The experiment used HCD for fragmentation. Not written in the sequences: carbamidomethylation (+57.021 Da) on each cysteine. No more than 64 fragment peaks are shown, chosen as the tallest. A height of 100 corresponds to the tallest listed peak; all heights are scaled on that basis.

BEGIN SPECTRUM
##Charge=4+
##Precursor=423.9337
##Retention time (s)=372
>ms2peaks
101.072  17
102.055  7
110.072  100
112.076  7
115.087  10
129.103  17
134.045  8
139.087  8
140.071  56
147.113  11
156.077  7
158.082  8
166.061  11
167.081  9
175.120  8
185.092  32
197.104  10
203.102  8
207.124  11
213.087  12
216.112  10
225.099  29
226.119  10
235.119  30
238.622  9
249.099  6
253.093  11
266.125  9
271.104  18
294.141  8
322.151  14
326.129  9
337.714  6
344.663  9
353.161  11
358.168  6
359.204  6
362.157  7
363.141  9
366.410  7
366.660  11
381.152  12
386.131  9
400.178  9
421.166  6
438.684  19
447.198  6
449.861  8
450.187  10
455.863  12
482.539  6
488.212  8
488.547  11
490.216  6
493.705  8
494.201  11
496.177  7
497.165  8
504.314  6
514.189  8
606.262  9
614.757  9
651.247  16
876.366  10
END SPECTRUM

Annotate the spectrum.
101.072 imm. Q, 102.055 a1, 110.072 imm. H, 134.045 y1, 197.104 internal-HS-CO, 203.102 a2, 207.124 internal-PH-CO, 213.087 b2-H2O, 225.099 internal-HS, 226.119 internal-QP, 235.119 internal-PH, 253.093 y2-H2O, 266.125 internal-HQ, 271.104 y2, 322.151 internal-PHS, 326.129 y5^2, 362.157 internal-HSH, 366.410 y12^4, 366.660 y12^4+i, 381.152 y6-H2O^2, 386.131 y3, 400.178 b7-H2O^2, 438.684 y7^2, 447.198 b4-H2O, 455.863 y11^3, 488.212 y12^3, 488.547 y12^3+i, 490.216 internal-HSHQ, 493.705 y8-H2O^2, 494.201 y8-NH3^2, 496.177 y4-H2O, 497.165 y4-NH3, 514.189 y4, 606.262 internal-PQHQD, 614.757 y10^2, 651.247 y5, 876.366 y7

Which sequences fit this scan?
  ETPHSHQPQHQDHD	very strong